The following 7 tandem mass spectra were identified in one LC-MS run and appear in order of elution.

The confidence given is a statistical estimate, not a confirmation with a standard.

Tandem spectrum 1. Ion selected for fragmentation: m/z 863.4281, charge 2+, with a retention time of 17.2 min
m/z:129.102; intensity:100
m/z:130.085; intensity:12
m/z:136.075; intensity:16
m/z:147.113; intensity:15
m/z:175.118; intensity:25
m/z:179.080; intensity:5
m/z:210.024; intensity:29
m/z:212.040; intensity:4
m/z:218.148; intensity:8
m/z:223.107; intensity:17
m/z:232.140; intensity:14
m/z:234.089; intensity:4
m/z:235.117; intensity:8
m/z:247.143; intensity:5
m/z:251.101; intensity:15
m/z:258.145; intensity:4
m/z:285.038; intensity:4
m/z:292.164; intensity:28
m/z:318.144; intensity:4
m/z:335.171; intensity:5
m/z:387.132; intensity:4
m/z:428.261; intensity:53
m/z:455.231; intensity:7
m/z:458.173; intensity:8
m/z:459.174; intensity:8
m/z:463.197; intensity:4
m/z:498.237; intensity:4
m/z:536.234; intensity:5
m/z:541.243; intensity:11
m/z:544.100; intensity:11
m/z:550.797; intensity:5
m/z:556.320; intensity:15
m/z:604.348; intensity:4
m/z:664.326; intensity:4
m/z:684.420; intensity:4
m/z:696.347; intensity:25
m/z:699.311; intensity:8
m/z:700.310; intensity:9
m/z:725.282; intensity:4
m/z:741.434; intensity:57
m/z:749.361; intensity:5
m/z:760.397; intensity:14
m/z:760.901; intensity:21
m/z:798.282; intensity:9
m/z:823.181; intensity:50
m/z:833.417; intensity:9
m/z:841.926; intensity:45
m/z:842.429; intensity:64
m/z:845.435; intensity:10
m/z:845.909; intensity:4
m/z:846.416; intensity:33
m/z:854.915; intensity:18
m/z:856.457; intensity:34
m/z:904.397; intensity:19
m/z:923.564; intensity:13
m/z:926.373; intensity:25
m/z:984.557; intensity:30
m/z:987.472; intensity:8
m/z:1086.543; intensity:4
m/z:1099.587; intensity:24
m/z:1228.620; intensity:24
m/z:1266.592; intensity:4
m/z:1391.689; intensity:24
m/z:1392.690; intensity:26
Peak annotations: 175.118 (y1 +R) | 232.140 (y2 +G) | 428.261 (y4 +PV) | 556.320 (y5 +Q) | 684.420 (y6 +K) | 741.434 (y7 +G) | 856.457 (y8 +D) | 984.557 (y9 +K) | 1099.587 (y10 +D) | 1228.620 (y11 +E) | 1391.689 (y12 +Y) | 696.347 (y12²⁺) | 760.397 (y13²⁺ +K) | 335.171 (b2 +(+43.01)-YK) | 498.237 (b3 +Y) | 318.144 (b2-NH3) | 725.282 (b5-NH3) | 179.080 (a1) | 854.915 (prec-NH3²⁺) | 536.234 (int(KYED)) | 136.075 (Imm-Y) | 760.901 (y13²⁺ M+1) | 1392.690 (y12 M+1)
Hits:
1. (+43.01)-YKYEDKDGKQPVGR: very strong, 99%
Mods: carbamylation on the N-terminus
Chemical formula: C75H116N22O25
Order not shown by the fragments: P11-V12

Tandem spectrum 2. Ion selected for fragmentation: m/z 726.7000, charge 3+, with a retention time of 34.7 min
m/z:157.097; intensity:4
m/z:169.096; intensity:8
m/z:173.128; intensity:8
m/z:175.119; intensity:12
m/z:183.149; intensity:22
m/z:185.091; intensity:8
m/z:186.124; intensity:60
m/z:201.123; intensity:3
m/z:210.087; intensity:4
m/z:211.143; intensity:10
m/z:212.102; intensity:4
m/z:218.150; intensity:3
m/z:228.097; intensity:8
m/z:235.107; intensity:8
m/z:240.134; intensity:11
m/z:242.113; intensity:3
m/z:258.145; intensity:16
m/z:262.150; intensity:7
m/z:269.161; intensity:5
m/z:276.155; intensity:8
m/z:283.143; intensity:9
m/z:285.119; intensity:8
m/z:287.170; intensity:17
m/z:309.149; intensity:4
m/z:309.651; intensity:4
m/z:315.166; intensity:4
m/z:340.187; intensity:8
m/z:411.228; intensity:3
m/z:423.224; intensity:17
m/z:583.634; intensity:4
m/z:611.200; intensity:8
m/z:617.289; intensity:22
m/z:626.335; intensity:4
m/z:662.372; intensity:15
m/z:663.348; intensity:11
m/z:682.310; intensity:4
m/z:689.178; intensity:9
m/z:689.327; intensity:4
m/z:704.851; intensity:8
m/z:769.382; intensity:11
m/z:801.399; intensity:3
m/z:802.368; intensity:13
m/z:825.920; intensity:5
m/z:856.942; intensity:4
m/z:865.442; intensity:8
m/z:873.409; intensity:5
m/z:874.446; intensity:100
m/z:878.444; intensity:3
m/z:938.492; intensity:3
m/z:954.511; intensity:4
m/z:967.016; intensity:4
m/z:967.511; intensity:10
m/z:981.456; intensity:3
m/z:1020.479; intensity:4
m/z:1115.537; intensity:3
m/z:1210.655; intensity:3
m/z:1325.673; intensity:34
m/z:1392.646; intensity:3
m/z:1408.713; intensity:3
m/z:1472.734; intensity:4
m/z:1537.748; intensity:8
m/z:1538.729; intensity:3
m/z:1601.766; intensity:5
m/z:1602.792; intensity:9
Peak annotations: 276.155 (y2 +EK) | 423.224 (y3 +F) | 682.310 (y6 +SGD) | 981.456 (y9 +GEL) | 1408.713 (y13) | 704.851 (y13²⁺) | 1537.748 (y14 +E) | 769.382 (y14²⁺) | 825.920 (y15²⁺ +I) | 874.446 (y16²⁺ +P) | 938.492 (y17²⁺ +K) | 967.016 (y18²⁺ +G) | 878.444 (b17²⁺) | 258.145 (y2-H2O) | 865.442 (y16-H2O²⁺) | 228.097 (b2-H2O) | 285.119 (b3-H2O) | 269.161 (int(TGK-H2O)) | 287.170 (int(TGK)) | 340.187 (int(PIE))
Hits:
1. (+43.01)-TTGKPIEASIRGELSGDFEK: strong, 90%
Mods: carbamylation on the N-terminus
Chemical formula: C93H152N26O34
Order not shown by the fragments: T1-T2, A8-R11, G12-L14, S15-D17, E19-K20

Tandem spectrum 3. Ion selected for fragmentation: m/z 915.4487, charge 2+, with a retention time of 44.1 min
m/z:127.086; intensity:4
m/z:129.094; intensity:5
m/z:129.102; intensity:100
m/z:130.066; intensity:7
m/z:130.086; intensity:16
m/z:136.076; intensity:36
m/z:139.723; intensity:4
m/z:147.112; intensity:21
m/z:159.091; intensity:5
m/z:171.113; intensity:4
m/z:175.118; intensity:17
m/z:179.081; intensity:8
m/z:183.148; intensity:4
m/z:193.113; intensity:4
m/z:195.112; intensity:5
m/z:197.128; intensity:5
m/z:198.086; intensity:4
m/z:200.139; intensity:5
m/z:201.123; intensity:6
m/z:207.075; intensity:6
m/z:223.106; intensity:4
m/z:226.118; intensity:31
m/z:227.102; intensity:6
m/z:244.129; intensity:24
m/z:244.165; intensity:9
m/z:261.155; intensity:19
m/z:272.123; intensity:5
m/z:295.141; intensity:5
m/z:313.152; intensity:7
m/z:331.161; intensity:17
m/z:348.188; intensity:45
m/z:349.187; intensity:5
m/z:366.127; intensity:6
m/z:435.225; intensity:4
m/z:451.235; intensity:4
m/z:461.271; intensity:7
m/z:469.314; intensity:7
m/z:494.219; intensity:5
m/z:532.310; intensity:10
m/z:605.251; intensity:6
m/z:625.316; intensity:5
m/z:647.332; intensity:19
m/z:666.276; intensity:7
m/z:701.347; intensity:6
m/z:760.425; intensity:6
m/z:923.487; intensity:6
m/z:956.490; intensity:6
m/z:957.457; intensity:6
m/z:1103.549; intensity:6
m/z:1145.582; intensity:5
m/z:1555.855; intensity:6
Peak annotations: 147.112 (y1 +K) | 261.155 (y2 +N) | 348.188 (y3 +S) | 461.271 (y4 +I) | 532.310 (y5 +A) | 647.332 (y6 +D) | 760.425 (y7 +I) | 923.487 (y8 +Y) | 207.075 (b1 +(+43.01)-Y) | 666.276 (b5) | 129.102 (y1-H2O) | 130.086 (y1-NH3) | 244.129 (y2-NH3) | 331.161 (y3-NH3) | 179.081 (a1) | 201.123 (int(IS)) | 136.076 (Imm-Y)
Hits:
1. (+43.01)-YSDKELQYIDAISNK: very strong, 99%
Mods: carbamylation on the N-terminus
Chemical formula: C80H124N20O29
Order not shown by the fragments: S2-E5, L6-Q7

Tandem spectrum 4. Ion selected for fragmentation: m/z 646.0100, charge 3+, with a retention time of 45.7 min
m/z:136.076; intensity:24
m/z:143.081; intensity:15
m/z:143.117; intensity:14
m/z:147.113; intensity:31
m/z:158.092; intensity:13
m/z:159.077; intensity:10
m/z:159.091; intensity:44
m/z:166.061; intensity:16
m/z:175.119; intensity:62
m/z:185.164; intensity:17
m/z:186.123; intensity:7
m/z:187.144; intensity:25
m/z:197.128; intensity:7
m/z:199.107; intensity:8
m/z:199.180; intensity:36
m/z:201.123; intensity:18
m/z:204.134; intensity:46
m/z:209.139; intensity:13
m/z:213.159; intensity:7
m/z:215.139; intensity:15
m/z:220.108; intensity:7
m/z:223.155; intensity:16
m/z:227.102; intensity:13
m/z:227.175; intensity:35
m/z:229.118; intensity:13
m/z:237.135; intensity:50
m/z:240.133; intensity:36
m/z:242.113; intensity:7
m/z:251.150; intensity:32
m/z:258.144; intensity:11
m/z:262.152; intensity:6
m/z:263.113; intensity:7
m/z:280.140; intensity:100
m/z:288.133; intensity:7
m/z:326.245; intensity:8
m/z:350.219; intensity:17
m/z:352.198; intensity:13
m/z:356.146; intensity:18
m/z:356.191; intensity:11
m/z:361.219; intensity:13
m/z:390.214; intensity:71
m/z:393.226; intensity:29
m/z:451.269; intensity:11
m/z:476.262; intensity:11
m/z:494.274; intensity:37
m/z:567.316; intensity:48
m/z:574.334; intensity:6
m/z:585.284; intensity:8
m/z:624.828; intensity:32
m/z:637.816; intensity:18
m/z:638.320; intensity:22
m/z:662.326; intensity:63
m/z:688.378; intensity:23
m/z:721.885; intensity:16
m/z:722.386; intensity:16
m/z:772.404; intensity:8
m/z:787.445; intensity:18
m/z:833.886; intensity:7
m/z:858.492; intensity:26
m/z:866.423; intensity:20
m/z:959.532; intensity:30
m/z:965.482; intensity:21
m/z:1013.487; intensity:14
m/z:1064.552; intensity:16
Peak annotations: 147.113 (y1 +K) | 204.134 (y2 +G) | 390.214 (y3 +W) | 574.334 (y5 +AL) | 688.378 (y6 +N) | 787.445 (y7 +V) | 959.532 (y9 +TA) | 721.885 (y13²⁺) | 772.404 (y14²⁺ +T) | 143.081 (b1 +(+43.01)-V) | 280.140 (b2 +H) | 393.226 (b3 +L) | 494.274 (b4 +T) | 624.828 (b11²⁺) | 186.123 (y2-H2O) | 476.262 (b4-H2O) | 352.198 (int(HLT)) | 356.146 (int(PEE)) | 356.191 (int(AVNA)) | 585.284 (int(PEEKT)) | 159.091 (Imm-W) | 722.386 (y13²⁺ M+1)
Hits:
1. (+43.01)-VHLTPEEKTAVNALWGK: strong, 90%
Mods: carbamylation on the N-terminus
Chemical formula: C87H138N24O26
Order not shown by the fragments: P5-K8, T9-A10, A13-L14

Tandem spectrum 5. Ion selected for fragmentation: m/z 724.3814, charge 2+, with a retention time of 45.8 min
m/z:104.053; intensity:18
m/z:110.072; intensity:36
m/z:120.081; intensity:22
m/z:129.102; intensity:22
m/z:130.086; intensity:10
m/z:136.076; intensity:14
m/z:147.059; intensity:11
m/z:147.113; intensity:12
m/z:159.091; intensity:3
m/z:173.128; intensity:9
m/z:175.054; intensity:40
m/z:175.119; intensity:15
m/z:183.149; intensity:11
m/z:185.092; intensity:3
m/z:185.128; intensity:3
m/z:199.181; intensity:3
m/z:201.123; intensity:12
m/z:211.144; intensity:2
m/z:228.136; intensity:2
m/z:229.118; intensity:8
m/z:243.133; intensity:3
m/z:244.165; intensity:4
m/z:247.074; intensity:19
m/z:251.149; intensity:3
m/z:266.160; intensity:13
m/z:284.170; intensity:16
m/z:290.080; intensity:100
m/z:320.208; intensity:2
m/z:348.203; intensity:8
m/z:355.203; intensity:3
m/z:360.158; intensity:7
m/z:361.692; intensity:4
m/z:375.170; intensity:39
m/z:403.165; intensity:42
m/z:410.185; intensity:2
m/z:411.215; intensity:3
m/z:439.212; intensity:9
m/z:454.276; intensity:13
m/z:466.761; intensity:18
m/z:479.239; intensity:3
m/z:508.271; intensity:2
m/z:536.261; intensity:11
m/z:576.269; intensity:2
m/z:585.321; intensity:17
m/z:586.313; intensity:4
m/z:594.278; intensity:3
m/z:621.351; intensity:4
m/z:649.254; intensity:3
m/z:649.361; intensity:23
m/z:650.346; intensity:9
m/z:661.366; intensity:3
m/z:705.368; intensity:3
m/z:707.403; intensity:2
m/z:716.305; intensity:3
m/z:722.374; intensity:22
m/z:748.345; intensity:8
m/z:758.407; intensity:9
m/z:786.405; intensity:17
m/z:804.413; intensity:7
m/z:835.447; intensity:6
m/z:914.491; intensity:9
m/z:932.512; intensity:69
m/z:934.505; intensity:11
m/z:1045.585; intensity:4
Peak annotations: 147.113 (y1 +K) | 284.170 (y2 +H) | 454.276 (y4 +GL) | 585.321 (y5 +M) | 722.374 (y6 +H) | 361.692 (y6²⁺) | 932.512 (y8 +PL) | 466.761 (y8²⁺) | 175.054 (b1 +(+43.01)-M) | 290.080 (b2 +D) | 403.165 (b3 +L) | 129.102 (y1-H2O) | 130.086 (y1-NH3) | 266.160 (y2-H2O) | 147.059 (a1) | 375.170 (a3) | 183.149 (int(LP-CO)) | 201.123 (int(DL-CO)) | 211.144 (int(LP)) | 229.118 (int(DL)) | 251.149 (int(LH)) | 348.203 (int(PLH)) | 439.212 (int(LHMG)) | 479.239 (int(PLHM)) | 536.261 (int(PLHMG)) | 104.053 (Imm-M) | 110.072 (Imm-H)
Hits:
1. (+43.01)-MDLLPLHMGLHK: very strong, 99%
Mods: carbamylation on the N-terminus
Chemical formula: C64H106N18O16S2
Order not shown by the fragments: P5-L6, G9-L10

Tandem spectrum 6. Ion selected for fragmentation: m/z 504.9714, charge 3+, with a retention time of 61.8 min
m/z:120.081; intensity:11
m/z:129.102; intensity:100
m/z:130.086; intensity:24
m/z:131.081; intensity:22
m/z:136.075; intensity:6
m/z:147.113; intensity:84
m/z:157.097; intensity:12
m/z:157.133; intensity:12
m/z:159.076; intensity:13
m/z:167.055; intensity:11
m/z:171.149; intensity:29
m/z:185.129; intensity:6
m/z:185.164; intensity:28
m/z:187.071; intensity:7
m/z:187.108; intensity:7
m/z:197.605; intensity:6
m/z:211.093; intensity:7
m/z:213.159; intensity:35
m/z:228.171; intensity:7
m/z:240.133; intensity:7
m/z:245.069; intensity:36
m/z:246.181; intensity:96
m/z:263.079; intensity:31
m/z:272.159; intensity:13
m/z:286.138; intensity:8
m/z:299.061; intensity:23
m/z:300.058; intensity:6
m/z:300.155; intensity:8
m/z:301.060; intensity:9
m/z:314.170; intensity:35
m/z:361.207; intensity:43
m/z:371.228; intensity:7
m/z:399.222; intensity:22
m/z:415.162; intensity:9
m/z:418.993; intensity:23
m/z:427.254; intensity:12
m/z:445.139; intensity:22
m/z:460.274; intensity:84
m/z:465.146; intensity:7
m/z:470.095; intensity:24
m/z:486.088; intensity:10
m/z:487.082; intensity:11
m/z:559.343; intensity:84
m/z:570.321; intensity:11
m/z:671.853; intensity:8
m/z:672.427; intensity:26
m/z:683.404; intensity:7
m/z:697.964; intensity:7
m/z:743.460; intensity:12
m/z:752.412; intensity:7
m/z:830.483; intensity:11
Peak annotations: 147.113 (y1 +K) | 246.181 (y2 +V) | 361.207 (y3 +D) | 460.274 (y4 +V) | 559.343 (y5 +V) | 672.427 (y6 +L) | 743.460 (y7 +A) | 830.483 (y8 +S) | 570.321 (b5) | 683.404 (b6 +L) | 129.102 (y1-H2O) | 130.086 (y1-NH3) | 228.171 (y2-H2O) | 131.081 (int(SA-CO)) | 157.133 (int(AL-CO)) | 159.076 (int(SA)) | 185.129 (int(AL)) | 185.164 (int(LV-CO)) | 187.071 (int(EG)) | 213.159 (int(LV)) | 272.159 (int(LSA)) | 286.138 (int(VEG)) | 300.155 (int(EGL)) | 314.170 (int(VVD)) | 371.228 (int(SALV)) | 399.222 (int(LVEG)) | 427.254 (int(LVVD))
Hits:
1. (+43.01)-KLVEGLSALVVDVK: very strong, 99%
Mods: carbamylation on the N-terminus
Chemical formula: C68H121N17O21
Order not shown by the fragments: K1-G5

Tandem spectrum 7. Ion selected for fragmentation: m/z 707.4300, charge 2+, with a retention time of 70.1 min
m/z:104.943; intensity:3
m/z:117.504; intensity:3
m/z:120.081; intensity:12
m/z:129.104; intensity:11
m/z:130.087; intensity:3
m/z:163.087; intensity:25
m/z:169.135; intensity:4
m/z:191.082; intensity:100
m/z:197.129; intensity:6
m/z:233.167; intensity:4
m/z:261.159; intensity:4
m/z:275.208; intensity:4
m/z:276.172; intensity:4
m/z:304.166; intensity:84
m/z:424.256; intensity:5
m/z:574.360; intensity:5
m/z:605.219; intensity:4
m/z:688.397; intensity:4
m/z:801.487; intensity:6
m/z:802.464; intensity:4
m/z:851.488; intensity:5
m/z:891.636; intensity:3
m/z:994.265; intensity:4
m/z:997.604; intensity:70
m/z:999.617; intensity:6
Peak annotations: 275.208 (y2 +KK) | 574.360 (y5 +GLE) | 688.397 (y6 +N) | 801.487 (y7 +L) | 997.604 (y9 +PV) | 191.082 (b1 +(+43.01)-F) | 304.166 (b2 +L) | 129.104 (y1-H2O) | 130.087 (y1-NH3) | 163.087 (a1) | 276.172 (a2) | 169.135 (int(PV-CO)) | 197.129 (int(PV)) | 424.256 (int(PVLN)) | 120.081 (Imm-F)
Hits:
1. (+43.01)-FLIPVLNGLEKK: very strong, 99%
Mods: carbamylation on the N-terminus
Chemical formula: C67H112N16O17
Order not shown by the fragments: P4-V5, G8-E10

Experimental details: Organism(s): Homo sapiens. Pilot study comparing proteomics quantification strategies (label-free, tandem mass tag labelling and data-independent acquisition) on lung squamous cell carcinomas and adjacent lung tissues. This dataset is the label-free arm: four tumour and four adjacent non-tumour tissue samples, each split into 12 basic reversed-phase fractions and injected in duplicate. Sample conditions: material: lung tissue; clinical group: lung squamous cell carcinoma tumor; method: label-free LC-MS/MS, Q Exactive, basic reversed-phase fractionation; fraction: bRPLC fraction 12. Protease for the digest: trypsin. MS2 fragmentation method: HCD.